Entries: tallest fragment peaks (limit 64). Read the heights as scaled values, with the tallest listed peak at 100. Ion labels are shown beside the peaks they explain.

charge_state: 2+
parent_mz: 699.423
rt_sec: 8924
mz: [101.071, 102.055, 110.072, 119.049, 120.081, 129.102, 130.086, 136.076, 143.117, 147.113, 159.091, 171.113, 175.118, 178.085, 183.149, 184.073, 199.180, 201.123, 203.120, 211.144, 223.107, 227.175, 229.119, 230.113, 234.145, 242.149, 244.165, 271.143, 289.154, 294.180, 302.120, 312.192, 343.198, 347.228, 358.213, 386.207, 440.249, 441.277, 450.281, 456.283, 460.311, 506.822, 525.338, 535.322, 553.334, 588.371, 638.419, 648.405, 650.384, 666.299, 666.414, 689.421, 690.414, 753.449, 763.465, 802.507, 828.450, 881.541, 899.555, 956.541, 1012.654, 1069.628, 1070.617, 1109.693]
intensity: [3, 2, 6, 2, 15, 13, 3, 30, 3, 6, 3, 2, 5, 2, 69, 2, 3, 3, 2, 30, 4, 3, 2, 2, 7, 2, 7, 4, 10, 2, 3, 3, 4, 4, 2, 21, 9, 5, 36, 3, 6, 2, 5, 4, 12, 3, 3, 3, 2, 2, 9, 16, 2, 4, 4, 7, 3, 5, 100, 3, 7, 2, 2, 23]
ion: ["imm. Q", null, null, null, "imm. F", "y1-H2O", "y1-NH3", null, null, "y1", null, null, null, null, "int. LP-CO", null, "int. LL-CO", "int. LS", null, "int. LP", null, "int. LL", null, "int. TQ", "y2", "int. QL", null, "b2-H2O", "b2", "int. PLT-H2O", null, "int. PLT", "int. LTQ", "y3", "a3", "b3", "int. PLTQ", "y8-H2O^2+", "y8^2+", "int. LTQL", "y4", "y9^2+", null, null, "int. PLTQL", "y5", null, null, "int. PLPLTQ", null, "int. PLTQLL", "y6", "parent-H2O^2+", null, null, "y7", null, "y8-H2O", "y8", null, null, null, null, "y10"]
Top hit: [Formyl]-FLPLPLTQLLSK, probable
PTMs: formylation on the N-terminus
Cleavages seen: 10 of 11
From protein: All-trans-retinol 13,14-reductase (Retsat, Q64FW2)
Position in protein: 212-223
Measured neutral mass: 1396.831 Da
Residues the ladder does not order: F1-L2

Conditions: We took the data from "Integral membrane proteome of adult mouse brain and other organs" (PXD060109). Sampled organism(s): Mus musculus. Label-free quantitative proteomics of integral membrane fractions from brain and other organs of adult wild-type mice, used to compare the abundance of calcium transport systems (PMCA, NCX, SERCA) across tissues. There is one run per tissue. The sample: genotype: wild type; material: intestine; extract: integral membrane fraction (carbonate-extracted); time: adult. Protease for the digest: trypsin.